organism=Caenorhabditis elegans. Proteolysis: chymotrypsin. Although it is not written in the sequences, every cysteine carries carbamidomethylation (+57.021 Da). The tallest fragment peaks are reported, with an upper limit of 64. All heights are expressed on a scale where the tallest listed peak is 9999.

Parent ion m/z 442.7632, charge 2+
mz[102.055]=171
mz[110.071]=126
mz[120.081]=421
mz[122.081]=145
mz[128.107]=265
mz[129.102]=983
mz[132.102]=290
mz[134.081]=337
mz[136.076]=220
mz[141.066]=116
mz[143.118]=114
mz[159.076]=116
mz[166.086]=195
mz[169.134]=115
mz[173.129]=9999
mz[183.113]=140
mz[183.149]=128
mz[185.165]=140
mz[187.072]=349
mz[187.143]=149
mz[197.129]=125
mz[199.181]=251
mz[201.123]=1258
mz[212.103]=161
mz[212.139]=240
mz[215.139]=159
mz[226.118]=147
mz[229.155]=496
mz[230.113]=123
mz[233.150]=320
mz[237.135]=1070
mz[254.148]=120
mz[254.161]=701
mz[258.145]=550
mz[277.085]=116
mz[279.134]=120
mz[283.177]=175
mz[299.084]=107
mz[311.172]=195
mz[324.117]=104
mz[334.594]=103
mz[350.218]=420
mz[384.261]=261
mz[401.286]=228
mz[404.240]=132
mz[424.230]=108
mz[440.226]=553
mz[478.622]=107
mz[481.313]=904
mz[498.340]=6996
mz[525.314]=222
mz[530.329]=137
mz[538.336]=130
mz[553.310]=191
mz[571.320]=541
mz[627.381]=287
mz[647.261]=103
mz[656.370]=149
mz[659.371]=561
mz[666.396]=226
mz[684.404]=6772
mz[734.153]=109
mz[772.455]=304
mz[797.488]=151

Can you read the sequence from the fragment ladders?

Precursor m/z = 442.7632, charge = 2+, neutral mass = 883.512 Da.

Reading the y ions from the C-terminus, with water plus a proton (19.018) as the start:
y1 132.102: +113.084 = L/I
y3 401.286: +269.184 = a gap that may be L/I + R (this step gives no order)
y4 498.340: +97.054 = P
y5 627.381: +129.041 = E
y6 684.404: +57.023 = G
y7 797.488: +113.084 = L/I
MH+ exceeds the last y ion by 87.03, corresponding to S

b ladder from the N-terminus, baseline proton = 1.007:
b2 201.123: +200.116 = a gap that may be L/I + S, or T + V (this step gives no order)
b3 258.145: +57.022 = G

Putting the steps together: SLGEP[269.184 Da]L. This is not a full sequence. Read L as L or I.

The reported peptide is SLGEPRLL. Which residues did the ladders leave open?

The gap of 269.184 is RL, calculated 269.185.
Peptide mass: 883.513 Da (calculated).

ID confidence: 98%
Peaks accounted for: 132.102 = y1+ | 401.286 = y3+ | 498.340 = y4+ | 627.381 = y5+ | 684.404 = y6+ | 797.488 = y7+ | 201.123 = b2+ | 258.145 = b3+ | 384.261 = y3-NH3+ | 481.313 = y4-NH3+ | 666.396 = y6-H2O+ | 183.113 = b2-H2O+ | 173.129 = a2+ | 159.076 = int(GE-CO) | 187.072 = int(GE) | 254.161 = int(PR) | 440.226 = int(GEPR) | 102.055 = immonium E